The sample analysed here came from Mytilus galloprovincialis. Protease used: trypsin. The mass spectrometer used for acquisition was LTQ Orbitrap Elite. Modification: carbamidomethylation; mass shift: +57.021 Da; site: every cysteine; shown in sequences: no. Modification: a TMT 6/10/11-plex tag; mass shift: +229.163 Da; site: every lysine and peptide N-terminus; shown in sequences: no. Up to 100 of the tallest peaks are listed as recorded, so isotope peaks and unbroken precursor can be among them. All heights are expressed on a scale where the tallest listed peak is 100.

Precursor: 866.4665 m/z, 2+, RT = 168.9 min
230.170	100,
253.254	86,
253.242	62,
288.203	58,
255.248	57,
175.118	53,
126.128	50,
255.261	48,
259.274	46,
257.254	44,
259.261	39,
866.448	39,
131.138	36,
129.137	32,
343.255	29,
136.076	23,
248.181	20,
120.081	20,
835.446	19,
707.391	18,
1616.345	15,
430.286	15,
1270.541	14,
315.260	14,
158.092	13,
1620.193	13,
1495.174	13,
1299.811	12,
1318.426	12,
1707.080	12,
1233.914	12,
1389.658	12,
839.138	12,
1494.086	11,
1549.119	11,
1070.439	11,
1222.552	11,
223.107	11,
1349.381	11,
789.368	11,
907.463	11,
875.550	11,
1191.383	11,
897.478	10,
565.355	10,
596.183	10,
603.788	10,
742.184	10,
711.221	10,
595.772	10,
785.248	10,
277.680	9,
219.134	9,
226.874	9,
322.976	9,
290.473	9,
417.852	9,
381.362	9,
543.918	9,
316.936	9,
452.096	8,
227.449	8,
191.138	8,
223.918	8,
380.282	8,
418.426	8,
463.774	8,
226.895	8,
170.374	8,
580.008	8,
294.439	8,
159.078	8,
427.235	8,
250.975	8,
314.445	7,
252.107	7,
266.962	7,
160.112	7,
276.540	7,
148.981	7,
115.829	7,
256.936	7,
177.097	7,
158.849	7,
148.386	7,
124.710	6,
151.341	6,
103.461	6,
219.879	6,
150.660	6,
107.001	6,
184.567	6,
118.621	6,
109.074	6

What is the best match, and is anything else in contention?
LSYNQFLSFDLR, probability 99%

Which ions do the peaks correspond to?
intact tag (230.17), y2 (288.20), y1 (175.12), reporter (126.13), reporter (131.14), reporter (129.14), b1 (343.26), immonium Y (136.08), immonium F (120.08), b5 (835.45), b4 (707.39), b2 (430.29), a1 (315.26), y1-17 (158.09), y11 (1389.66), y7 (897.48), a3 (565.36)

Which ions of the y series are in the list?
y1, y2, y7 and y11.

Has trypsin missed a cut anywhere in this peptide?
The peptide contains none.

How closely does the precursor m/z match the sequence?
Error -0.6 ppm vs. calculated m/z 866.4670.

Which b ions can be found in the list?
b1, b2, b4 and b5.